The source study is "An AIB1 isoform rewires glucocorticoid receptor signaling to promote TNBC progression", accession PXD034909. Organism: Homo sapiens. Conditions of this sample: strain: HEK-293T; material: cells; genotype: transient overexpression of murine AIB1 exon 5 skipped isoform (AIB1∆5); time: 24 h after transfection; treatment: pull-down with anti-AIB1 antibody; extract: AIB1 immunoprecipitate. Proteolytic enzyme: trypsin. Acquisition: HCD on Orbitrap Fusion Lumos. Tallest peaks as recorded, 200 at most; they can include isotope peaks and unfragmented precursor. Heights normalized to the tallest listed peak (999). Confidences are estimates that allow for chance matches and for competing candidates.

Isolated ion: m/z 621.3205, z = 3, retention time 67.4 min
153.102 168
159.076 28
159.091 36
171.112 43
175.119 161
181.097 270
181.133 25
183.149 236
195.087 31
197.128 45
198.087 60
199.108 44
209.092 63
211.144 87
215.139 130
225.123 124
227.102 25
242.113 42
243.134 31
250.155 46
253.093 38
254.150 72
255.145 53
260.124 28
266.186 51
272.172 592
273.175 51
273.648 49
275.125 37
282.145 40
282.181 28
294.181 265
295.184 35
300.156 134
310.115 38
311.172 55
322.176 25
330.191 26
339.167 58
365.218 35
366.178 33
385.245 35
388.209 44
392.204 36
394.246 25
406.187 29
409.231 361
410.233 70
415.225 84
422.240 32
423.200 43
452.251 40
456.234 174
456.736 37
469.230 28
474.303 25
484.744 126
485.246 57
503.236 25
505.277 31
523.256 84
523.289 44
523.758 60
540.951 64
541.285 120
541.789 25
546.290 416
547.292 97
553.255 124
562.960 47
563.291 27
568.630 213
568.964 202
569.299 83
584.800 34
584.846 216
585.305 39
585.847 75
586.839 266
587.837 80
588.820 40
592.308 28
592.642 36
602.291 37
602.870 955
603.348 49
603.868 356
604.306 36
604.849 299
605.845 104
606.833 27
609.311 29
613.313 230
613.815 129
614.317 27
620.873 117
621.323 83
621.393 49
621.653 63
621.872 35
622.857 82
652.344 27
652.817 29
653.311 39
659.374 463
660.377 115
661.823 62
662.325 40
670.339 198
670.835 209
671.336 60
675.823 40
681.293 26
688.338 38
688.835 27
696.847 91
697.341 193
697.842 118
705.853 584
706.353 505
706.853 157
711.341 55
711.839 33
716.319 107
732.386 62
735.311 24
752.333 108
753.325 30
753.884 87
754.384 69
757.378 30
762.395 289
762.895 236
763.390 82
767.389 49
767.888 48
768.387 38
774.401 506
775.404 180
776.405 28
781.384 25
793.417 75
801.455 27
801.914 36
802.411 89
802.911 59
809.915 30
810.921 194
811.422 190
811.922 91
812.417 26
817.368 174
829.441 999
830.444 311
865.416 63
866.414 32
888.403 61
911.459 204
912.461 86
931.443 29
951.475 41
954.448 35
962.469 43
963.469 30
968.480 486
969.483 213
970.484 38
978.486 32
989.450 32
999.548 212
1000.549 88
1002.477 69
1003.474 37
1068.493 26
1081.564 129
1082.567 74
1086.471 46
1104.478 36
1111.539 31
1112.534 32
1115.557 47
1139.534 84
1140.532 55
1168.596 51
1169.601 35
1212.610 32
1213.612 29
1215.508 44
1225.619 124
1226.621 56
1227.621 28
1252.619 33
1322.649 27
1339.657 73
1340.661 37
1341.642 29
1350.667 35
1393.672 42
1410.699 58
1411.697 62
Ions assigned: y8 = 968.480, y8++ = 484.744, y9 = 1081.564, y9++ = 541.285, y10 = 1168.596, y10++ = 584.800, b3 = 366.178, b7 = 781.384, b12++ = 688.338, b6-NH3++ = 339.167, precursor+++ = 621.323, y8++ 13C = 485.246, y9++ 13C = 541.789, y10++ 13C = 585.305, precursor+++ 13C = 621.653, b12++ 13C = 688.835, y8 13C = 969.483, y8 13C2 = 970.484, y9 13C = 1082.567, y10 13C = 1169.601
Top hit: EHVLQSSLSQEHKDPK - 30%